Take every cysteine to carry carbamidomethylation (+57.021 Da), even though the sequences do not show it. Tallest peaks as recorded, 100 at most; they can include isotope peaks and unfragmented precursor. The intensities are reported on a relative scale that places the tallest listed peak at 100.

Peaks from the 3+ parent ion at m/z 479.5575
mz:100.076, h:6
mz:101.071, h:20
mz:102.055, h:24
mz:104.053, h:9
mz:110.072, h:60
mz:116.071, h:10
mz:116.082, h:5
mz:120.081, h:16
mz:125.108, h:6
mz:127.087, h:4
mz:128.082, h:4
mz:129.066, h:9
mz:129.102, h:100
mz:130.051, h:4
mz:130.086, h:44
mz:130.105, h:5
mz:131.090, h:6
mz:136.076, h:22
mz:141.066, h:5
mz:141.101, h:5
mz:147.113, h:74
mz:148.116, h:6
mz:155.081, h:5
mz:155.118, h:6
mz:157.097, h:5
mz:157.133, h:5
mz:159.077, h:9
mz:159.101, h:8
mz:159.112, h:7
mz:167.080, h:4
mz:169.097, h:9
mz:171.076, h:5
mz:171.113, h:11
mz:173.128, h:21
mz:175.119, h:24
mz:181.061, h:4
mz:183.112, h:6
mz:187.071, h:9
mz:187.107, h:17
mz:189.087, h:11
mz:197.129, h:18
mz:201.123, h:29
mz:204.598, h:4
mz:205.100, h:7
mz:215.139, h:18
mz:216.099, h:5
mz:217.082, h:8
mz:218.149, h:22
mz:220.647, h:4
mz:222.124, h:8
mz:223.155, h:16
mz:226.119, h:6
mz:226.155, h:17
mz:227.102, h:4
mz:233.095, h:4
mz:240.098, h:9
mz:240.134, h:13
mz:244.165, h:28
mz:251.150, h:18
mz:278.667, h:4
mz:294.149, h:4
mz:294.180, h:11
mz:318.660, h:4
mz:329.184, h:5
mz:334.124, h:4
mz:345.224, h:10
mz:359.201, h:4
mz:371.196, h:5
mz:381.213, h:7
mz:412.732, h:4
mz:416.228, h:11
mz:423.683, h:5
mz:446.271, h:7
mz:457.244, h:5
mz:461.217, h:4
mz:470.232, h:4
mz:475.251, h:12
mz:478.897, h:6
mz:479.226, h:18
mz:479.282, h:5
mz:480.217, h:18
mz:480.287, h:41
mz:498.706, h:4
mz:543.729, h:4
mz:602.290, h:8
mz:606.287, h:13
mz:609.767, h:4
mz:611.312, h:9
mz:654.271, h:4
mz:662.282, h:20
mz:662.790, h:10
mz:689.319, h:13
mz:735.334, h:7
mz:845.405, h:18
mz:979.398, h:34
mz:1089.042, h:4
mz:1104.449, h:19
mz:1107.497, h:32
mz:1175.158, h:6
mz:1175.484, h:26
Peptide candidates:
#1 LSEKDEEMEQAK (0.99)
Mods: none; Precursor error: +0.4 ppm; Share of listed intensity explained: 39%; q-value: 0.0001; Precursor neutral mass: 1435.651 Da
Labelled peaks: immonium Q 101.071, immonium E 102.055, immonium M 104.053, y1-H2O 129.102, y1-NH3 130.086, y1-H2O 13C 130.105, y1-NH3 13C 131.090, y1 147.113, y1 13C 148.116, a2 173.128, b2-H2O 183.112, b2 201.123, y2 218.149, y3-NH3 329.184, y7-H2O 2+ 423.683, y4-H2O 457.244, y4 475.251, y5 606.287, y10-H2O 2+ 609.767, y11 2+ 662.282, y6 735.334, y8 979.398, y9 1107.497

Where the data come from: Sample from Danio rerio. The enzyme used for digestion was trypsin. Measurements were performed with Q Exactive as the instrument. Peaks come from MaxQuant's processed lists, in which most multiply charged fragments are given as 1+.